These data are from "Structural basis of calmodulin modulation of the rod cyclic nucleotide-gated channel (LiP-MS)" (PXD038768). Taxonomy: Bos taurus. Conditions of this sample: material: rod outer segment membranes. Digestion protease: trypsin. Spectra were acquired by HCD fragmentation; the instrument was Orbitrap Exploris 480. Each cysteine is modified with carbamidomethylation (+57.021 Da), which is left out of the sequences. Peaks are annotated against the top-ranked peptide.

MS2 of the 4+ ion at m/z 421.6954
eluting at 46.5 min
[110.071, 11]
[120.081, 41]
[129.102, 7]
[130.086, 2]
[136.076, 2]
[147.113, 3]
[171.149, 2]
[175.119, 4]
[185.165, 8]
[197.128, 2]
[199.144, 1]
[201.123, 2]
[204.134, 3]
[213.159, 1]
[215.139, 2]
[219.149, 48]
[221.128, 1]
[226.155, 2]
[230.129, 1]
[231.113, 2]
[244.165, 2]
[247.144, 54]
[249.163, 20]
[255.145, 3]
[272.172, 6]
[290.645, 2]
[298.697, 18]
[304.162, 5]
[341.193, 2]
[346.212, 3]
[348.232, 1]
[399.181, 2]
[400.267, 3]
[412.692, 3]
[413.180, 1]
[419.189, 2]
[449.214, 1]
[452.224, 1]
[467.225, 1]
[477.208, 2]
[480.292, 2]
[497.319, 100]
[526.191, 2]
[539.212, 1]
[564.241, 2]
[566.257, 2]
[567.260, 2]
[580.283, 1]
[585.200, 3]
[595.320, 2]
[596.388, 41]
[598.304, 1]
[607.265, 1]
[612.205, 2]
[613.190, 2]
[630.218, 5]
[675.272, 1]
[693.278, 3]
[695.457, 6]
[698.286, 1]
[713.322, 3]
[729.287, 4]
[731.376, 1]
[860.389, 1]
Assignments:
mz,ion
120.08,F immonium
110.07,H immonium
129.10,y1-H2O
147.11,y1
412.69,b7 2+
713.32,y6
204.13,y2
215.14,a2
341.19,y3
130.09,y1-NH3
290.65,y5-H2O 2+
452.22,y4-NH3
860.39,y7
607.27,y10 2+
580.28,y5-H2O
Shortlist:
1. LEDLHSEFDEQHGK (0.98)
Modified residues: none | Matched intensity: 18% | Backbone bonds with an ion: 6 of 13 | Taxon: Bos taurus | Neutral mass: 1682.752 Da